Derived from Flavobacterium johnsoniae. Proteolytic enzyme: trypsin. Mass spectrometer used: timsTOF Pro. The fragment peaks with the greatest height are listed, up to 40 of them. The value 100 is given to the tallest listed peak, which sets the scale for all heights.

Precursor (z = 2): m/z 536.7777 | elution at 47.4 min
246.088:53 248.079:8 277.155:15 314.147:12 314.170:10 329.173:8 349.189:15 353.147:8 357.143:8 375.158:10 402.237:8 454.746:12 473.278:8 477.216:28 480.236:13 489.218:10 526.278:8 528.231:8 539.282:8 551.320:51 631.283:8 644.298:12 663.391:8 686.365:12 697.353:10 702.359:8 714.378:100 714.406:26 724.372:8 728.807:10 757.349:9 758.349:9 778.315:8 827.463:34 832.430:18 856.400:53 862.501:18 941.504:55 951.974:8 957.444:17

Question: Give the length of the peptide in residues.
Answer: 9 residues.

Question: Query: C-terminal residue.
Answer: K (lysine).

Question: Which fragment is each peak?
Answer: 551.320 is y5; 714.378 is y6 +Y; 827.463 is y7 +I; 941.504 is y8 +N; 246.088 is b2 +MN; 697.353 is y6-17; 277.155 is internal-IY; 539.282 is internal-IYYV

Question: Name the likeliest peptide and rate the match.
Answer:
1. MNIYYVAAK, probability 0.99

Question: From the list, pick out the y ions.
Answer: y5, y6, y7 and y8.

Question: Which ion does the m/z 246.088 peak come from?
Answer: The ion observed at m/z 246.088 is b2. It represents the first 2 residues (MN), charge 1+.

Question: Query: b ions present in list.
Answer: b2.

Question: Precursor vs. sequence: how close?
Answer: The calculated m/z is 536.7784, so the error is -1.4 ppm.